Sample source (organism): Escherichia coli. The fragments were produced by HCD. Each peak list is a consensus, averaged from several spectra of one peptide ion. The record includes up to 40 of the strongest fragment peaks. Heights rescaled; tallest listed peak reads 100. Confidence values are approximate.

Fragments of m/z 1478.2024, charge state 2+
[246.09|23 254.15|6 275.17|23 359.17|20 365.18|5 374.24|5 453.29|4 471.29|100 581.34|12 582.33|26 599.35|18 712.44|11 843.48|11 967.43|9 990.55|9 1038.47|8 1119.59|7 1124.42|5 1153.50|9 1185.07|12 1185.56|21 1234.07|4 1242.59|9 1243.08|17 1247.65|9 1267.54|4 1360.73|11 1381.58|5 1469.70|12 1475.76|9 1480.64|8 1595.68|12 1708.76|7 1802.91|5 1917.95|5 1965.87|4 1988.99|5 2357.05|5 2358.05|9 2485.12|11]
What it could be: {"MNIIN[Deamidated]GGEHADNNVDIQEFMIQPVGAK": 0.99}
Formula: C126H199N35O43S2
Calculated mass: 2954.3902 Da
Bond coverage: 19 of 26
Order not fixed by the main ion series: M1-N2, I4-N5, G6-H9, G25-K27
What each peak is:
246.09,b2
254.15,int. PVG
275.17,y3
359.17,b3
374.24,y4
471.29,y5
582.33,y6-NH3
599.35,y6
712.44,y7
843.48,y8
967.43,b9
990.55,y9
1038.47,b10
1119.59,y10
1153.50,b11
1185.07,y22^2
1185.56,y22^2 M+1
1247.65,y11
1267.54,b12
1360.73,y12
1381.58,b13
1469.70,precursor-NH3^2
1475.76,y13
1480.64,b14
1595.68,b15
1708.76,b16
1802.91,y16
1917.95,y17
1965.87,b18
1988.99,y18
2357.05,b21
2358.05,b21 M+1
2485.12,b22